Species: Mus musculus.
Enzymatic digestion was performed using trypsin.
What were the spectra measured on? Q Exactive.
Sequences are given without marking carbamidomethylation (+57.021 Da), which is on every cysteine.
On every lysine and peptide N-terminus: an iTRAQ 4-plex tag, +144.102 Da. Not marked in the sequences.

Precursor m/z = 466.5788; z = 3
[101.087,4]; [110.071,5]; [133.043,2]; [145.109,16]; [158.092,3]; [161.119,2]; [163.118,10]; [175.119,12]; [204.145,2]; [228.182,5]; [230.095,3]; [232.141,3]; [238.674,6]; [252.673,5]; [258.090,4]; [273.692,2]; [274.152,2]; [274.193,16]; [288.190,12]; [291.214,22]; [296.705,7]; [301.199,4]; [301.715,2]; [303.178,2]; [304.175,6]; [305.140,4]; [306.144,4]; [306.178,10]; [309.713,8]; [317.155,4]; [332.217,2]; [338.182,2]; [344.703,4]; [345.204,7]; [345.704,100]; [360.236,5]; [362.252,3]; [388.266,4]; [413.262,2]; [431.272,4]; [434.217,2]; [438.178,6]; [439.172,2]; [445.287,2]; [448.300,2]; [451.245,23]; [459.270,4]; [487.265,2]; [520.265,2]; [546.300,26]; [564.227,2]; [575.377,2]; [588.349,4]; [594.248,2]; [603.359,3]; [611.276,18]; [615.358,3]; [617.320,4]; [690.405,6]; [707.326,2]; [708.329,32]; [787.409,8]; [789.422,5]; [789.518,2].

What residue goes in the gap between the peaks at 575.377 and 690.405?
Peak-to-peak difference 115.028; matches aspartate (D), residue mass 115.027.

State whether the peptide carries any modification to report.
No, none.

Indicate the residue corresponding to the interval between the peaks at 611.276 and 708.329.
The residue mass of proline (P) is 97.053, which matches the gap of 97.053.

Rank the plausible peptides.
SKADPCCK
Confidence: 98%

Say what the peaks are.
{"291.214": "y1+ +K", "451.245": "y2+ +C", "611.276": "y3+ +C", "306.144": "y3++", "708.329": "y4+ +P", "232.141": "b1+ +S", "252.673": "b2++ +K", "575.377": "b3+ +A", "288.190": "b3++", "690.405": "b4+ +D", "345.704": "b4++", "274.193": "y1-NH3+", "434.217": "y2-NH3+", "594.248": "y3-NH3+", "204.145": "a1+", "230.095": "internal PC-CO", "258.090": "internal PC", "459.270": "internal KAD", "133.043": "C(cam) immonium", "145.109": "cleaved tag"}

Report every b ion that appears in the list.
b1, b2, b3 and b4.